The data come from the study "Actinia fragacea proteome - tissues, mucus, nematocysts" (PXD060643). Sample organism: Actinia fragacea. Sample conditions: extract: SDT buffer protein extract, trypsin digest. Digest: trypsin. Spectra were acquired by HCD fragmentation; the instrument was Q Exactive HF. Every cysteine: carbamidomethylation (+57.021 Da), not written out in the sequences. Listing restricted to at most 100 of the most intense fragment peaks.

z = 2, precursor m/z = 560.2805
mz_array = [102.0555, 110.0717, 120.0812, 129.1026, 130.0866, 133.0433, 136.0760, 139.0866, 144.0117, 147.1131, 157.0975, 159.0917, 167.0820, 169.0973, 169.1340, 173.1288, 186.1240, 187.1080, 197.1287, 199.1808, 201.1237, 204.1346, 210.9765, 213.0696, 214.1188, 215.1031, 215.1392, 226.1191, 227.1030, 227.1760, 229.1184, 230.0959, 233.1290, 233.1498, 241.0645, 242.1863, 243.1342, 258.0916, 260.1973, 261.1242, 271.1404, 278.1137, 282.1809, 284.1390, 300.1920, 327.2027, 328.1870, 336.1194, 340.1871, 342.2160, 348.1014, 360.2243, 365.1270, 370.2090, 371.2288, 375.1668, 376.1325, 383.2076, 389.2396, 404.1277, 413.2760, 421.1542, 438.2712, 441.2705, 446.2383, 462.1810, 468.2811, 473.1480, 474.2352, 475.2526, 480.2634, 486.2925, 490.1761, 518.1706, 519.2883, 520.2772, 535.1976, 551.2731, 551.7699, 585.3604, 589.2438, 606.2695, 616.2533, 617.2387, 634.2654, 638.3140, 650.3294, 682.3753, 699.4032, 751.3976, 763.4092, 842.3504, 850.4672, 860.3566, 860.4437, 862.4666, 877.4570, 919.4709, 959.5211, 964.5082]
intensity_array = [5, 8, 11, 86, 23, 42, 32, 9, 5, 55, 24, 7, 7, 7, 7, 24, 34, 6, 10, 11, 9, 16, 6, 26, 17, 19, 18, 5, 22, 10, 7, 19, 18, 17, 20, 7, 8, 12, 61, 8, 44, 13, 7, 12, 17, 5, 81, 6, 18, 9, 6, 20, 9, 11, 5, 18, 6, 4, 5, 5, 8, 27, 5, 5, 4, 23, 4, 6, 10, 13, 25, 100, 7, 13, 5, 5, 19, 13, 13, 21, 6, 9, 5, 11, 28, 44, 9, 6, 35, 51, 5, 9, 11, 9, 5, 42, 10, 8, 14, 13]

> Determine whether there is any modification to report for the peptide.
None to report.

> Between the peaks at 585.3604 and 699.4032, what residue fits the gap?
The match is asparagine (N): gap 114.0428, residue mass 114.0429.

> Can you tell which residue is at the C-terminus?
It is lysine (K).

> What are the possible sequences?
CPYNVPELK (prob. 99%)

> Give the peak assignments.
* 486.2925 = y(4)
* 129.1026 = y(1)-H2O
* 260.1973 = y(2)
* 147.1131 = y(1)
* 133.0433 = a(1)
* 862.4666 = y(7)
* 699.4032 = y(6)
* 136.0760 = immonium Y
* 634.2654 = b(5)
* 421.1542 = b(3)
* 480.2634 = y(8)²⁺
* 130.0866 = y(1)-NH3
* 585.3604 = y(5)
* 230.0959 = a(2)
* 535.1976 = b(4)
* 375.1668 = int(PYN)
* 340.1871 = int(PEL)
* 959.5211 = y(8)
* 518.1706 = b(4)-NH3
* 551.7699 = precursor-NH3²⁺
* 551.2731 = precursor-H2O²⁺
* 258.0916 = b(2)
* 617.2387 = b(5)-NH3
* 474.2352 = int(PYNV)
* 606.2695 = a(5)
* 860.3566 = b(7)
* 842.3504 = b(7)-H2O
* 242.1863 = y(2)-H2O
* 682.3753 = y(6)-NH3
* 371.2288 = y(3)-H2O
* 102.0555 = immonium E
* 616.2533 = b(5)-H2O
* 389.2396 = y(3)
* 468.2811 = y(4)-H2O